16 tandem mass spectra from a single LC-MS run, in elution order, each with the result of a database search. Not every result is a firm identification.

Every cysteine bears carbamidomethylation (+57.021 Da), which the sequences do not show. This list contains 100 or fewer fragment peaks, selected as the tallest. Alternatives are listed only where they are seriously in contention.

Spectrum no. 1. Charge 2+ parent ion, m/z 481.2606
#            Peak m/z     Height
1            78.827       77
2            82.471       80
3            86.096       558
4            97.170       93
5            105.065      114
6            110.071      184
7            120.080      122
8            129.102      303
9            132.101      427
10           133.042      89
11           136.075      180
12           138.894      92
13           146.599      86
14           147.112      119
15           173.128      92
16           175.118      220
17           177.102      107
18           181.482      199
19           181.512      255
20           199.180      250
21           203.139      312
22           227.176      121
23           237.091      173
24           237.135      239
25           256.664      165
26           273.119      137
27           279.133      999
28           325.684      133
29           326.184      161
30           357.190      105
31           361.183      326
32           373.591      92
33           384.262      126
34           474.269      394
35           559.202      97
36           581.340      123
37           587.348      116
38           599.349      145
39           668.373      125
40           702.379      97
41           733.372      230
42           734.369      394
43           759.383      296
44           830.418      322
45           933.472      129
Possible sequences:
  KLAAQSCAL: 0.99
Modifications: only the fixed ones
Molecular formula: C40H72N12O13S
Bonds covered: 5 of 8
Protein: ATP-dependent RNA helicase A (DHX9, Q08211)
Residues: 236-244
Organism: Homo sapiens
Measured neutral mass: 960.507 Da
Annotated peaks:
ion	m/z
y1	132.101
y2	203.139
b4	384.262
b5(2+)	256.664
b6	599.349
b7	759.383
b8	830.418
b6-H2O	581.340
imm. L/I	86.096
imm. C(cam)	133.042

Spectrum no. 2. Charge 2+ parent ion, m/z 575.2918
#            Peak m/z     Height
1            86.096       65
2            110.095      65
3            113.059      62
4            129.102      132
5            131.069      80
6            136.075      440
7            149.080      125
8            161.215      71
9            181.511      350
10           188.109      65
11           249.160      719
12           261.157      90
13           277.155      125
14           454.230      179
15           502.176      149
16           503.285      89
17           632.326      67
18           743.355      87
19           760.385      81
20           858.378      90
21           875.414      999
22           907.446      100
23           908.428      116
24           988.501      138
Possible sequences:
  KMQEEEARK as its M+1 isotope: 0.75
Measured neutral mass: 1148.569 Da (M+1 peak)
Annotated peaks:
ion	m/z
y4	503.285
y5	632.326
y1-H2O	129.102
y6-H2O	743.355

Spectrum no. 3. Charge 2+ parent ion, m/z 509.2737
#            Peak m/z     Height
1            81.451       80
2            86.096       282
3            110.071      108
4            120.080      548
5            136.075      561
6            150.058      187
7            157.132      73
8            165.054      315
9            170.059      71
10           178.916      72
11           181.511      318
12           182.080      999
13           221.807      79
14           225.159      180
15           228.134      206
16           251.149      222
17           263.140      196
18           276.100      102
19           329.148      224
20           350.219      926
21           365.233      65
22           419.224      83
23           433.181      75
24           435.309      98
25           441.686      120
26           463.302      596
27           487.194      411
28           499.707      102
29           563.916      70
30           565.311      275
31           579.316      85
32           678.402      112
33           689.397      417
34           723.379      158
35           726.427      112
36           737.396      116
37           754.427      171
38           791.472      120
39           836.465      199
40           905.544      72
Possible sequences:
  VLHIPEFY: 0.95
Modifications: none
Molecular formula: C51H72N10O12
Bonds covered: 4 of 7
Protein: Large ribosomal subunit protein bL19m (MRPL19, P49406)
Residues: 105-112
Organism: Homo sapiens
Measured neutral mass: 1016.533 Da
Annotated peaks:
ion	m/z
y1	182.080
y2	329.148
b3	350.219
b4	463.302
b6	689.397
b7	836.465
a4	435.309
int LH	251.149
imm. L/I	86.096
imm. H	110.071
imm. F	120.080
imm. Y	136.075

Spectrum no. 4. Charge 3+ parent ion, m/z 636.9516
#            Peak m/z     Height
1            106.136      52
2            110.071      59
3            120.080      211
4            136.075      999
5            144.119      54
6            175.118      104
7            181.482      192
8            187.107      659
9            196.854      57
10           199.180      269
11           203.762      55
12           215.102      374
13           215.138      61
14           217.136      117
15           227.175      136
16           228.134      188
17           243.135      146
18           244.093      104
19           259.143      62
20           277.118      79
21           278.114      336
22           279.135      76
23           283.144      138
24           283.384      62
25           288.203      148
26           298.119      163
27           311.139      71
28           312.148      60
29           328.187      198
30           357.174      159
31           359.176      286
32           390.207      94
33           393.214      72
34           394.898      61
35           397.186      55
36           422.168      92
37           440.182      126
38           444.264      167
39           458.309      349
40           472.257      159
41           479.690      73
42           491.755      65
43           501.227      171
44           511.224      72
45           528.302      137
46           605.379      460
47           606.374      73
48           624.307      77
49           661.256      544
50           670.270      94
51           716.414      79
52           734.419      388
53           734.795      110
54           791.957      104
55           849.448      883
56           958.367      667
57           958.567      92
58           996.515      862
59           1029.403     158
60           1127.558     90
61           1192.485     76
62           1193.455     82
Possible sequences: no peptide assigned
Measured neutral mass: 1907.833 Da

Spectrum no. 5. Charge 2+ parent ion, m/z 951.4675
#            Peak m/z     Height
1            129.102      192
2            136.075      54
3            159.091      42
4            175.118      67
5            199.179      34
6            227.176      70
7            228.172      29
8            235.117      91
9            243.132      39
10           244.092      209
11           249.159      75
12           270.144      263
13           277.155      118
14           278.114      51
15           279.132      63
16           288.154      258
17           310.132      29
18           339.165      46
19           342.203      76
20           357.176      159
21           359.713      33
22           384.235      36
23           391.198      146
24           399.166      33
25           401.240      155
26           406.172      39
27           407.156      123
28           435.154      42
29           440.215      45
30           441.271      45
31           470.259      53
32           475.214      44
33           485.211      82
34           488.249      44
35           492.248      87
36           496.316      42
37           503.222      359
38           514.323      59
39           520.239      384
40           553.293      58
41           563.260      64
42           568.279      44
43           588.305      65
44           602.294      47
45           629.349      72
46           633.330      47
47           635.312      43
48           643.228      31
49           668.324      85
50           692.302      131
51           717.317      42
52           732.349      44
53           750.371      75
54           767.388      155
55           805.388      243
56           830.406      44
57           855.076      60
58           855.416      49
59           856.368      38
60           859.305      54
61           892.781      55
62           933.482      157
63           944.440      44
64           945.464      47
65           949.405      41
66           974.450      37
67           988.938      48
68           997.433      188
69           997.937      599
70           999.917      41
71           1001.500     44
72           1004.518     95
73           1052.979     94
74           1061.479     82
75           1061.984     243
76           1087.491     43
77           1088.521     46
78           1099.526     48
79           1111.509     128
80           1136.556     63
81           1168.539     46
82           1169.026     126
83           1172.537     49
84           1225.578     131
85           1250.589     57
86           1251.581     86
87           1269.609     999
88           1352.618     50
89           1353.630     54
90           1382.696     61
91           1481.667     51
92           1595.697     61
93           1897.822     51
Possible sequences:
  IYNEIPDINLDVPHSY: 0.99
Modifications: none
Molecular formula: C87H128N20O28
Bonds covered: 10 of 15
Protein: Programmed cell death protein 4 (PDCD4, Q53EL6)
Residues: 408-423
Organism: Homo sapiens
Measured neutral mass: 1900.920 Da
Annotated peaks:
ion	m/z
y3	406.172
y4	503.222
y5	602.294
y6	717.317
y7	830.406
y8	944.440
y11	1269.609
y11(2+)	635.312
y12	1382.696
b2	277.155
b3	391.198
b4	520.239
b5	633.330
y4-H2O	485.211
a2	249.159
a4	492.248
int NEI-H2O	339.165
int NEI	357.176
int YNE	407.156
int PDIN	440.215
int PDINLD	668.324
imm. Y	136.075

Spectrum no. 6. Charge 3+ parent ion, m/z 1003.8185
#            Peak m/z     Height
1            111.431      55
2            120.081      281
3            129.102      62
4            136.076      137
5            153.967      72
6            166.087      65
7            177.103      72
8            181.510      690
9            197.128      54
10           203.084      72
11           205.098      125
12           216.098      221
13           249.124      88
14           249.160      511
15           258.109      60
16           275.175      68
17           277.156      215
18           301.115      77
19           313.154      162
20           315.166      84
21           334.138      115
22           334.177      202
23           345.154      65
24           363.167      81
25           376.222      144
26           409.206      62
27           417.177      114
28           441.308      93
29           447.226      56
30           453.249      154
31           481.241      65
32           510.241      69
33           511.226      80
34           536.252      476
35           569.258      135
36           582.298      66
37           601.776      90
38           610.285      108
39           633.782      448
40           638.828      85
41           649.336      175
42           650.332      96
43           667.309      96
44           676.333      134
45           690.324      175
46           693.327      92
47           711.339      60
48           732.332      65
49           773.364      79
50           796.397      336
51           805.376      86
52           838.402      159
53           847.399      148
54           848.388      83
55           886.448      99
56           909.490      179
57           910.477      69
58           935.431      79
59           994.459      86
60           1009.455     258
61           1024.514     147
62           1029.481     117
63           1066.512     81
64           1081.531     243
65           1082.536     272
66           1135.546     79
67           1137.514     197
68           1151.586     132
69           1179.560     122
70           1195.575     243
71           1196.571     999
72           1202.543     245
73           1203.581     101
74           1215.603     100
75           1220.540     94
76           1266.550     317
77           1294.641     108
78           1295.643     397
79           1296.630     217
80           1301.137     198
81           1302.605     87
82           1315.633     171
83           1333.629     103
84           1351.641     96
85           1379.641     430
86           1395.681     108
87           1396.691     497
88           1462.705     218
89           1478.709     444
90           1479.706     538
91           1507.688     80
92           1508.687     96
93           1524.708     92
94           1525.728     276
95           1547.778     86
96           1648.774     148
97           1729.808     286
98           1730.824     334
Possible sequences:
  NREEMLLNSDIFWKPQEAVQGDVGSF: 0.80
Measured neutral mass: 3008.434 Da
Annotated peaks:
ion	m/z
y1	166.087
y4	409.206
y14	1547.778
b6	773.364
b7	886.448
b10	1202.543
b10(2+)	601.776
b11	1315.633
b12	1462.705
b13	1648.774
b22(2+)	1301.137
y23-H2O(2+)	1296.630
b4-H2O	511.226
imm. F	120.081

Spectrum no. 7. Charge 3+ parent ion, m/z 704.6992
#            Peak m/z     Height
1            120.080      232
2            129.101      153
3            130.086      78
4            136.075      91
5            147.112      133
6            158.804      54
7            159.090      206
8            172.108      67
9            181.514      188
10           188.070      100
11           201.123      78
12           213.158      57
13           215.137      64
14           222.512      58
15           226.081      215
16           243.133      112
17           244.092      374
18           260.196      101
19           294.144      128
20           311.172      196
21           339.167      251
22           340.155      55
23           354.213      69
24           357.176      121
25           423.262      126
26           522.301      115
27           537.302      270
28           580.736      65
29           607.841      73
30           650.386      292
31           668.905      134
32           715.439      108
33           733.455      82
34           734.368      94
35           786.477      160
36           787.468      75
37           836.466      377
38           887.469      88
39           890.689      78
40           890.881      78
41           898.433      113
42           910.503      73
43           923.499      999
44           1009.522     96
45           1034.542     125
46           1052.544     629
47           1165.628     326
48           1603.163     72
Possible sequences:
  KFMWGTFPGCLADQLVLK as its M+1 isotope: 0.90
Modifications: only the fixed ones
Molecular formula: C99H151N23O24S2
Bonds covered: 5 of 17
Protein: Small ribosomal subunit protein uS3m (MRPS24, Q96EL2)
Residues: 94-111
Organism: Homo sapiens
Measured neutral mass: 2111.076 Da (M+1 peak)
Annotated peaks:
ion	m/z
y1	147.112
y2	260.196
y6	715.439
y7	786.477
b7	898.433
y1-H2O	129.101
y1-NH3	130.086
imm. F	120.080
imm. W	159.090

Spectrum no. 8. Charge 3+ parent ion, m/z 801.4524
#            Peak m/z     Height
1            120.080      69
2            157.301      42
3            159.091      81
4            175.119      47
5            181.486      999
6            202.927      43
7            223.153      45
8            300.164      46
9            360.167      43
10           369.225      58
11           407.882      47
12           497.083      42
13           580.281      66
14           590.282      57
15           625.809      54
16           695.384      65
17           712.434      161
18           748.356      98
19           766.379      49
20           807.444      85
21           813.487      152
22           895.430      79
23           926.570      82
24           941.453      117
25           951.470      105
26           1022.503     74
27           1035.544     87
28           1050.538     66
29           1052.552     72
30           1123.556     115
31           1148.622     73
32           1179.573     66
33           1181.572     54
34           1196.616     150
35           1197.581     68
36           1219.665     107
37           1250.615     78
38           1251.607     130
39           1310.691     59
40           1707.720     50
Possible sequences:
  TVDHQLLWGEALLITPVLQAGK: 0.90
Modifications: none
Molecular formula: C111H180N28O31
Bonds covered: 7 of 21
Protein: Lysosomal alpha-glucosidase (GAA, P10253)
Residues: 739-760
Organism: Homo sapiens
Measured neutral mass: 2401.335 Da
Annotated peaks:
ion	m/z
y7	712.434
y8	813.487
y9	926.570
b7	807.444
b9	1050.538
b10	1179.573
b10(2+)	590.282
b11	1250.615
b11(2+)	625.809
imm. W	159.091

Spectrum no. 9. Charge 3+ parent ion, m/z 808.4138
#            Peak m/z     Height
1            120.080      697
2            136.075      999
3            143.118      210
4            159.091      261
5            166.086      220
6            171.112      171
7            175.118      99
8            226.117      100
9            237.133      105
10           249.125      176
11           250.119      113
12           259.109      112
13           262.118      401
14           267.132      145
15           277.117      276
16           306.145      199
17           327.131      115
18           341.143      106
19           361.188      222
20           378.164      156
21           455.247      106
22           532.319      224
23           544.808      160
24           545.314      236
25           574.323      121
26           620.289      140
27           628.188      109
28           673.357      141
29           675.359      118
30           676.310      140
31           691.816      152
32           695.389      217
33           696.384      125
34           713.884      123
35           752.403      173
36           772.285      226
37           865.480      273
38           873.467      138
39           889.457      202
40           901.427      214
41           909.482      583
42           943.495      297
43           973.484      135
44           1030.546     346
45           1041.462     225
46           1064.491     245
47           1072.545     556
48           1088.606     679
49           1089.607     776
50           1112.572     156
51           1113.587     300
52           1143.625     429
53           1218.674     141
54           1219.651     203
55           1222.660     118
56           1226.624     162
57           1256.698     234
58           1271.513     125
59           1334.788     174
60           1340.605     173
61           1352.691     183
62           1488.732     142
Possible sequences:
  HVPVVYVDYPGPASLTQIYGTF: 0.90
Modifications: none
Molecular formula: C116H167N25O32
Bonds covered: 8 of 21
Protein: Cytoplasmic dynein 1 heavy chain 1 (DYNC1H1, Q14204)
Residues: 2730-2751
Organism: Homo sapiens
Measured neutral mass: 2422.220 Da
Annotated peaks:
ion	m/z
y1	166.086
y2	267.132
b2	237.133
b5	532.319
b6	695.389
b8	909.482
b8(2+)	455.247
b9	1072.545
b11	1226.624
y2-H2O	249.125
y3-H2O	306.145
int GPA	226.117
int YVD	378.164
int PVVYVD	673.357
imm. F	120.080
imm. Y	136.075

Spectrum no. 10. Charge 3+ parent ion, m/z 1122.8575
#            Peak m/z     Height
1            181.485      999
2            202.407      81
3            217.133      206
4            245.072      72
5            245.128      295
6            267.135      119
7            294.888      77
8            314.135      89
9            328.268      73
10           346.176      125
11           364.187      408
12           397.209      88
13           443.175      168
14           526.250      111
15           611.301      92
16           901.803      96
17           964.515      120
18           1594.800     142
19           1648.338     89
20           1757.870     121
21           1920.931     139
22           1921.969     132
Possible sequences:
  ITVEEALAHPYLEQYYDPTDEPVAEEPFT: 0.60
Measured neutral mass: 3365.551 Da
Annotated peaks:
ion	m/z
y2	267.135
y3	364.187
b9	964.515
b14	1594.800
b15	1757.870
b16	1920.931
y3-H2O	346.176
int DPT	314.135
int EPVA	397.209
int PTDE	443.175
int PVAEE	526.250

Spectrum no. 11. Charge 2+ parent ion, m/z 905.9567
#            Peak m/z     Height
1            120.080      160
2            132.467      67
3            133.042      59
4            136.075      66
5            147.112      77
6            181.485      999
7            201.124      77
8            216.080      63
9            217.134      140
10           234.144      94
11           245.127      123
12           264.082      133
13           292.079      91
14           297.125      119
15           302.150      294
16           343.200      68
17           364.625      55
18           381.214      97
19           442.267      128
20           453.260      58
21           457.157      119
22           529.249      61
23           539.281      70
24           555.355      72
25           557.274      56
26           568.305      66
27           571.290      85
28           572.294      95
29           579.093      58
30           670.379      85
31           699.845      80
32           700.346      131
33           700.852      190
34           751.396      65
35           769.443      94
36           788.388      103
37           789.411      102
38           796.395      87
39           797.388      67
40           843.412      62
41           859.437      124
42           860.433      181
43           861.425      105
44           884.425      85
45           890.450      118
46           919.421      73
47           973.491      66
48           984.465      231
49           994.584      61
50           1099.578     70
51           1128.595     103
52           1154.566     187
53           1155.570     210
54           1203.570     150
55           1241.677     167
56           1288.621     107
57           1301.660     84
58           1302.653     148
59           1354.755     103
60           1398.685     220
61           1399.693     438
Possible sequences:
  DKVVLDVGSGTGILCMF: 0.99
Modifications: only the fixed ones
Molecular formula: C79H131N19O25S2
Bonds covered: 9 of 16
Protein: Protein arginine N-methyltransferase 1 (PRMT1, Q99873)
Residues: 89-105
Organism: Homo sapiens
Measured neutral mass: 1809.899 Da
Annotated peaks:
ion	m/z
y2	297.125
y3	457.157
b3	343.200
b4	442.267
b5	555.355
b6	670.379
b7	769.443
b12	1128.595
b13	1241.677
b14	1354.755
imm. F	120.080
imm. C(cam)	133.042

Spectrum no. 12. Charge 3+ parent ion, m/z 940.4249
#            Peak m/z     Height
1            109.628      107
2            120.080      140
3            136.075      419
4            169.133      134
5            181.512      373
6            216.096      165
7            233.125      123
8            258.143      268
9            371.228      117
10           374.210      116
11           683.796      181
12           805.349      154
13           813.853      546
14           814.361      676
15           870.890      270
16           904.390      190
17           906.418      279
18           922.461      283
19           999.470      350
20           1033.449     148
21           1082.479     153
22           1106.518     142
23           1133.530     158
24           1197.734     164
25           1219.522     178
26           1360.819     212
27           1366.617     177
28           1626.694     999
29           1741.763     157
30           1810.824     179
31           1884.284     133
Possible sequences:
  YSNEDTLSVALPYFWEHFDKDGW: 0.90
Modifications: none
Molecular formula: C133H175N29O40
Bonds covered: 6 of 22
Protein: Elongation factor 1-gamma (EEF1G, P26641)
Residues: 297-319
Organism: Homo sapiens
Measured neutral mass: 2818.253 Da
Annotated peaks:
ion	m/z
y7	904.390
y8	1033.449
y9	1219.522
y10(2+)	683.796
y12	1626.694
y12(2+)	813.853
y14	1810.824
b7-H2O	805.349
int SVA	258.143
int LSVA	371.228
int LPY	374.210
imm. F	120.080
imm. Y	136.075
y12(2+)+i	814.361

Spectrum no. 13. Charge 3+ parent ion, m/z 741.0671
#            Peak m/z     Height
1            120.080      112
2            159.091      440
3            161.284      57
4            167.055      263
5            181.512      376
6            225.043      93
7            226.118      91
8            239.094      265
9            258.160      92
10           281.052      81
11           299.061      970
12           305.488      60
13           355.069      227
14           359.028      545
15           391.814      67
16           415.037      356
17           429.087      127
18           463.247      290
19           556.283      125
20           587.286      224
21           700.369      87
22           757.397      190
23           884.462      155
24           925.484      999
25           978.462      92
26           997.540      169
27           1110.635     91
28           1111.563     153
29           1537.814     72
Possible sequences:
  VWGATAVAQLLWPAGLGGPGGSR: 0.90
Modifications: none
Molecular formula: C102H157N29O27
Bonds covered: 7 of 22
Protein: Valine--tRNA ligase (VARS1, P26640)
Residues: 69-91
Organism: Homo sapiens
Measured neutral mass: 2220.179 Da
Annotated peaks:
ion	m/z
y7	587.286
y8	700.369
y9	757.397
y11	925.484
y11(2+)	463.247
y12	1111.563
y12(2+)	556.283
b9	884.462
b10	997.540
b11	1110.635
a2	258.160
int PAG	226.118
imm. W	159.091

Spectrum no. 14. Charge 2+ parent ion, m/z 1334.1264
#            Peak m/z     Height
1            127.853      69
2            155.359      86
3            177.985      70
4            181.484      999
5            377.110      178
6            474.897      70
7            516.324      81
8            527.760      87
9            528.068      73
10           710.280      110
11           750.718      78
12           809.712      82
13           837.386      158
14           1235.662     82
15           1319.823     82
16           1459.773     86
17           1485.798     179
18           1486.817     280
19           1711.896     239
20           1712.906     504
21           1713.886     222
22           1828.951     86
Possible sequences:
  VSFCTDMDPEPQTFHPVLSLLSF: 0.60
Measured neutral mass: 2666.238 Da
Annotated peaks:
ion	m/z
y13	1485.798
y15	1711.896
b6	710.280

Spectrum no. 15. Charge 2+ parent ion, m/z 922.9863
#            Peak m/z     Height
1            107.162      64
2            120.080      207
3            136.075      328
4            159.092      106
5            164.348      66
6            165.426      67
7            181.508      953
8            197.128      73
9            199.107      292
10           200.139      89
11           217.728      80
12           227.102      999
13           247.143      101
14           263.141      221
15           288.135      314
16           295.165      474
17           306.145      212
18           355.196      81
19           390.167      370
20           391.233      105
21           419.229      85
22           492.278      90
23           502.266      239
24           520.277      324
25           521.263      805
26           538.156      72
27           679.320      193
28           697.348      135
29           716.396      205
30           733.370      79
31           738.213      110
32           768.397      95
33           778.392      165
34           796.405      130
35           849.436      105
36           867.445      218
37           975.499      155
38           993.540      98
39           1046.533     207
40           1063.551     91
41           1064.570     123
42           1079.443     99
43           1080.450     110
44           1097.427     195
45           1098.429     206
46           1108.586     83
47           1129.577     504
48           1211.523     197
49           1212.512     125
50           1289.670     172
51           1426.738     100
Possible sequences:
  ASFITPVPGGVGPMTVAML: 0.90
Modifications: none
Molecular formula: C84H137N19O23S2
Bonds covered: 6 of 18
Protein: C-1-tetrahydrofolate synthase, cytoplasmic (MTHFD1, P11586)
Residues: 265-283
Organism: Homo sapiens
Measured neutral mass: 1843.958 Da
Annotated peaks:
ion	m/z
y2	263.141
y10	975.499
y12	1129.577
y15	1426.738
b3	306.145
b4	419.229
b5	520.277
b7	716.396
b3-H2O	288.135
b5-H2O	502.266
a4	391.233
a5	492.278
imm. F	120.080

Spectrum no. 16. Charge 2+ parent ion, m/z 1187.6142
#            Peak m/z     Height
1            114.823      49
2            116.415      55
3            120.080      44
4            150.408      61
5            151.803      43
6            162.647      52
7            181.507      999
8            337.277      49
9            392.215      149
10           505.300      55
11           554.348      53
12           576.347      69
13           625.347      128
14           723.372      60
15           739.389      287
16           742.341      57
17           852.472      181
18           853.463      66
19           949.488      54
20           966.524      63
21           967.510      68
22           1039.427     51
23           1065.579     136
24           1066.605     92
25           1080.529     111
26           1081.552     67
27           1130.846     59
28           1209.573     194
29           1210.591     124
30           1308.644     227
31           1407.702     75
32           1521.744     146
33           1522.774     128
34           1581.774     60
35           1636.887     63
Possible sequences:
  DVNNILADPENIVTYKNRER as its M+1 isotope: 0.60
Measured neutral mass: 2373.214 Da (M+1 peak)
Annotated peaks:
ion	m/z
y7	966.524
y8	1065.579
b12	1308.644
b13	1407.702
y7-NH3	949.488
b7-NH3	723.372

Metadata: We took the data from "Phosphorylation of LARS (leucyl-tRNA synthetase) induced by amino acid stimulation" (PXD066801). Sample from Homo sapiens. The study asks which post-translational modifications leucyl-tRNA synthetase (LARS) acquires when cells are stimulated with amino acids, linked to its lysosomal, mTORC1-activating role. FLAG-tagged LARS expressed in HEK293T cells was affinity-purified after 24 h amino acid starvation or after 1 h amino acid restimulation, and the LARS gel band was analysed for phosphorylation. Protease for the digest: trypsin. Instrument | Orbitrap Eclipse.